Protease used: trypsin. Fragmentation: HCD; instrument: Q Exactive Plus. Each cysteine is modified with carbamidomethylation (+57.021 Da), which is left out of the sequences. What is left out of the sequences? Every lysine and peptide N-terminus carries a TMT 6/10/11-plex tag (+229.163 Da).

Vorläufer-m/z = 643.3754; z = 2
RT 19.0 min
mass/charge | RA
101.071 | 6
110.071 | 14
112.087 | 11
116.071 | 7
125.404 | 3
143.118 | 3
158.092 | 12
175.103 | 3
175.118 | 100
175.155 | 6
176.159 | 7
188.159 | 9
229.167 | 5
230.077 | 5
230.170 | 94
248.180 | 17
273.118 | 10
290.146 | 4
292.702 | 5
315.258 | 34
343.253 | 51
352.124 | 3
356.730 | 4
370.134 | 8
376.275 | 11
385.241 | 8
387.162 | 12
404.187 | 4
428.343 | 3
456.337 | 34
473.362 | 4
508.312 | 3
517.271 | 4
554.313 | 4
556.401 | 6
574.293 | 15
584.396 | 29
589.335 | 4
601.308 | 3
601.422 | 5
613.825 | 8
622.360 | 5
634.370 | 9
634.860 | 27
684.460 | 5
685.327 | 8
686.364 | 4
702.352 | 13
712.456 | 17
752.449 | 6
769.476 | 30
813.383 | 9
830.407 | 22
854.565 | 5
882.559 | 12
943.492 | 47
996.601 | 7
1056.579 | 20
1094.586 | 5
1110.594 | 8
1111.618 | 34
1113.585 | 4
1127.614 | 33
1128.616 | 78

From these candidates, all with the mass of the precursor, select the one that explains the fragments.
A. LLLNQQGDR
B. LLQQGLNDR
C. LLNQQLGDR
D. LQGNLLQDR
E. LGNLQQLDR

Answer: B

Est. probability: 0.99
Peak labels: y1 (175.118), y2 (290.146), y3 (404.187), y4 (517.271), y5 (574.293), y6 (702.352), y7 (830.407), y8 (943.492), b1 (343.253), b2 (456.337), b3 (584.396), b4 (712.456), b5 (769.476), b6 (882.559), b7 (996.601), b8 (1111.618), y1-NH3 (158.092), y2-NH3 (273.118), y3-NH3 (387.162), y6-NH3 (685.327), y7-NH3 (813.383), b5-NH3 (752.449), a1 (315.258), a2 (428.343), a3 (556.401), a4 (684.460), a6 (854.565), precursor-H2O++ (634.370), precursor-NH3++ (634.860), int ND (230.077), immonium Q (101.071), immonium R-NH3 (112.087), tag ion (230.170)